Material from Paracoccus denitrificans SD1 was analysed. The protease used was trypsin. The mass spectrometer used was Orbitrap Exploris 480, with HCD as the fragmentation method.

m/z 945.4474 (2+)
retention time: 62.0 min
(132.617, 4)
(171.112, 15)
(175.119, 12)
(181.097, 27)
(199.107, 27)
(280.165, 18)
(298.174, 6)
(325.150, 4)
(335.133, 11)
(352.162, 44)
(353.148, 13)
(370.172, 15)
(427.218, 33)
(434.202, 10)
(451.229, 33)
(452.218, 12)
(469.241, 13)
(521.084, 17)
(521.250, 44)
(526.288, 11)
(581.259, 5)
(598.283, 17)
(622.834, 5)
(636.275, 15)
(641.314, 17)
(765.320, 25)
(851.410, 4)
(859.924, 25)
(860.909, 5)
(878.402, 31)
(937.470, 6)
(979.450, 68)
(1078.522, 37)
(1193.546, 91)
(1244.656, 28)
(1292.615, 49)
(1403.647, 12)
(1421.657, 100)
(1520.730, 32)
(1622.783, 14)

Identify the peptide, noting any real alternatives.
GNPTVEVDVTLEDGTMGR (confidence 99%)

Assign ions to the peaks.
mz,ion
175.119,y1
521.250,y5
636.275,y6
765.320,y7
878.402,y8
979.450,y9
1078.522,y10
1193.546,y11
1292.615,y12
1421.657,y13
1520.730,y14
859.924,y16^2+
370.172,b4
469.241,b5
598.283,b6
1403.647,y13-H2O
851.410,y16-NH3^2+
352.162,b4-H2O
353.148,b4-NH3
451.229,b5-H2O
452.218,b5-NH3
581.259,b6-NH3
171.112,PT-CO internal
181.097,PT-H2O internal
199.107,PT internal
280.165,PTV-H2O internal
298.174,PTV internal
427.218,PTVE internal
526.288,PTVEV internal
641.314,PTVEVD internal

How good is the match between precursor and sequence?
-1.8 ppm, based on a calculated m/z of 945.4491.